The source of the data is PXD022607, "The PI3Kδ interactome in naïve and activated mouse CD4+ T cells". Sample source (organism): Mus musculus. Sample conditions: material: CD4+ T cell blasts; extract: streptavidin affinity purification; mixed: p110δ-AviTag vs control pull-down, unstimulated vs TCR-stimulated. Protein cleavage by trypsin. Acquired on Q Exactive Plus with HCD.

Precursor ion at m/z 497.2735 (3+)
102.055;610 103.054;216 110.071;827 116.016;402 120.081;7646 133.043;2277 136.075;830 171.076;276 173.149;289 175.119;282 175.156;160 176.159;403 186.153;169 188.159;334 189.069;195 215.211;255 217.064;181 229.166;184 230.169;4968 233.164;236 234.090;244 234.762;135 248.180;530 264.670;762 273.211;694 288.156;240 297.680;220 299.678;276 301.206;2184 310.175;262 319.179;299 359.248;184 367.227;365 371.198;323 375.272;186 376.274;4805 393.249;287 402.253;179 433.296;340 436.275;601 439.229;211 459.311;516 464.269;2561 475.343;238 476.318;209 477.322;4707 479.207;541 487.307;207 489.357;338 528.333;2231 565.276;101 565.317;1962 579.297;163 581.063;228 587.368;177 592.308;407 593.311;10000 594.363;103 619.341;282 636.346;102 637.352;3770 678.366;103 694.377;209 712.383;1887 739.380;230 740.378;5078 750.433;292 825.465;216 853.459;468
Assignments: y1+ at 376.274, y2+ at 477.322, y3+ at 637.352, y3++ at 319.179, y4+ at 750.433, b1+ at 301.206, b2+ at 464.269, b3+ at 593.311, b4+ at 740.378, b5+ at 853.459, y1-NH3+ at 359.248, y2-H2O+ at 459.311, y3-H2O+ at 619.341, y3-H2O++ at 310.175, a1+ at 273.211, a2+ at 436.275, a3+ at 565.317, a4+ at 712.383, a5+ at 825.465, E immonium at 102.055, F immonium at 120.081, C(cam) immonium at 133.043, Y immonium at 136.075, cleaved tag at 230.169
Top hit: [TMT6plex]-AYEFLC[Carbamidomethyl]TK[TMT6plex] (confidence 99%)
Modifications: a TMT 6/10/11-plex tag on the N-terminus, carbamidomethylation on C6 and a TMT 6/10/11-plex tag on K8
Intensity explained: 80%
Backbone bonds with an ion: 7 of 7
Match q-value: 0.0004
Protein match: DnaJ heat shock protein family (Hsp40) member C13 (Dnajc13, D4AFX7)
Species: Mus musculus
Observed mass: 1488.799 Da
Order taken from the database: none